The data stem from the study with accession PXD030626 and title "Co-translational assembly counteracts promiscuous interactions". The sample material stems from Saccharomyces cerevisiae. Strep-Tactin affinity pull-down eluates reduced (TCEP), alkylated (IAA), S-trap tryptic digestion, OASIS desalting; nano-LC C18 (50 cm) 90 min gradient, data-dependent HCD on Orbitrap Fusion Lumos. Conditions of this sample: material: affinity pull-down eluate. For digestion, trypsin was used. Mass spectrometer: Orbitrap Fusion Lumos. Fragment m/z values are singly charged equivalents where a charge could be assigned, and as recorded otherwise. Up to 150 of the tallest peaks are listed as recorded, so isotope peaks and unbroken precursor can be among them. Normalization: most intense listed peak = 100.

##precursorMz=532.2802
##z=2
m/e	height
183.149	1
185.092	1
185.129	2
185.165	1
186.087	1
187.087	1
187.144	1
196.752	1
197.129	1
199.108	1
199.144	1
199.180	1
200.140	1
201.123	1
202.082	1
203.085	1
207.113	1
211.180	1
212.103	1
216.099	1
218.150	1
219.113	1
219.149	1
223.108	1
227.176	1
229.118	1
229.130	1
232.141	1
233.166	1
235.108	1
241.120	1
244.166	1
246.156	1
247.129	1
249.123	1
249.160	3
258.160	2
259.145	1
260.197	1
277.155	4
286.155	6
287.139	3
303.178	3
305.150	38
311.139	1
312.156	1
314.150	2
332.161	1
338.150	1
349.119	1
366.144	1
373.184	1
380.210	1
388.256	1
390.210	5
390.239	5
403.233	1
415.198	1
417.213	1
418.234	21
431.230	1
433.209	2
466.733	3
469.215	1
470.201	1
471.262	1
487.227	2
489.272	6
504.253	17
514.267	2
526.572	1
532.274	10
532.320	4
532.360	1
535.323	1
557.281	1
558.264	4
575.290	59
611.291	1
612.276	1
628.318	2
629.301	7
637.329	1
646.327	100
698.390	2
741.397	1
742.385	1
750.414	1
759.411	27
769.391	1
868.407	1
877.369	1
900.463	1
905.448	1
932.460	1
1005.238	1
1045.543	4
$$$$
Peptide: (fo)-IYLAANSGAR
Probability: 85%
Close rivals: n/a
PTMs: formylation on the N-terminus
Molecular formula: C46H74N14O15
Intensity explained: 83%
Bond coverage: 7 of 9
Precursor neutral mass: 1062.546 Da
Residues whose order the peaks leave open: I1-Y2, A9-R10
Peak assignments:
185.129: int(LA)
186.087: int(AN)
202.082: int(NS)
216.099: int(SGA)
229.130: y2-NH3
246.156: y2
277.155: a2
286.155: y3-NH3
287.139: b2-H2O
303.178: y3
305.150: b2
373.184: y4-NH3
380.210: y8++
390.210: y4
390.239: a3
418.234: b3
471.262: b4-H2O
487.227: y5-NH3
489.272: b4
504.253: y5
557.281: y6-H2O
558.264: y6-NH3
575.290: y6
628.318: y7-H2O
629.301: y7-NH3
646.327: y7
741.397: y8-H2O
742.385: y8-NH3
759.411: y8
905.448: y9-NH3